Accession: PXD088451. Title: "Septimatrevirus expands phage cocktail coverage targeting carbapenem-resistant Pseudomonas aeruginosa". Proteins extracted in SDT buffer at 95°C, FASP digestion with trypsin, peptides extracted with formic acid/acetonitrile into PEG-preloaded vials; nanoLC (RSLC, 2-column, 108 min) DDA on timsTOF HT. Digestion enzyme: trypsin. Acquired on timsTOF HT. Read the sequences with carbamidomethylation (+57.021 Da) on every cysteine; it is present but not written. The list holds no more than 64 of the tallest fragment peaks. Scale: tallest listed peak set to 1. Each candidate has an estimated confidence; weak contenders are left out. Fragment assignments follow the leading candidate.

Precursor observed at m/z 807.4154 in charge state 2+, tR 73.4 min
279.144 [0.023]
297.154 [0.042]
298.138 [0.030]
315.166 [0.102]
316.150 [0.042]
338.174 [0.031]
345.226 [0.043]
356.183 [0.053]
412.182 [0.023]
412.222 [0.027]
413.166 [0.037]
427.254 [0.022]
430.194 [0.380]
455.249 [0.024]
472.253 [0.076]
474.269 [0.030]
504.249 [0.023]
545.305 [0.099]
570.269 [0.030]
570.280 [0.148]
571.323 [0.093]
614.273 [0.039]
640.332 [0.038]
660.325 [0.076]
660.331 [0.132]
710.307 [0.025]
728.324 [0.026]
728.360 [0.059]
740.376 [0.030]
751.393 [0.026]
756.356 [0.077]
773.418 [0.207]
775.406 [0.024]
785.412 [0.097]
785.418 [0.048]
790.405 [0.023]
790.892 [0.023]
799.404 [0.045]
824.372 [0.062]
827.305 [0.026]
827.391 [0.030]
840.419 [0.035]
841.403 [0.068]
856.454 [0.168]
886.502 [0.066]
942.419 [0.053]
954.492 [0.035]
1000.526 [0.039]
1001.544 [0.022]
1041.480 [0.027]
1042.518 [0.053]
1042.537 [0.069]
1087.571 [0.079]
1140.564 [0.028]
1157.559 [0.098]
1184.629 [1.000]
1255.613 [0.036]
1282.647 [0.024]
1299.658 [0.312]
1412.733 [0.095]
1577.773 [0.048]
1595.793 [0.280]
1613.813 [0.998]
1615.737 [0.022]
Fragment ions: 345.226 y(3) | 474.269 y(4) | 545.305 y(5) | 660.331 y(6) | 773.418 y(7) | 886.502 y(8) | 1087.571 y(10) | 1184.629 y(11) | 1299.658 y(12) | 1412.733 y(13) | 315.166 b(3) | 430.194 b(4) | 614.273 b(6) | 728.324 b(7) | 841.403 b(8) | 954.492 b(9) | 1140.564 b(11) | 1282.647 y(12)-NH3 | 297.154 b(3)-H2O | 298.138 b(3)-NH3 | 412.182 b(4)-H2O | 413.166 b(4)-NH3 | 710.307 b(7)-H2O | 824.372 b(8)-NH3 | 1613.813 precursor | 316.150 internal SLD | 412.222 internal PSNI | 640.332 internal PSNILD
Top candidate: NSLDPSNILDAEGIR
Certainty: 99%
PTMs: none
Elemental formula: C67H112N20O26
Monoisotopic mass: 1612.8057 Da
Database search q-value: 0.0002
Measured neutral mass: 1612.816 Da
Residues whose order the peaks leave open: N1-S2, G13-R15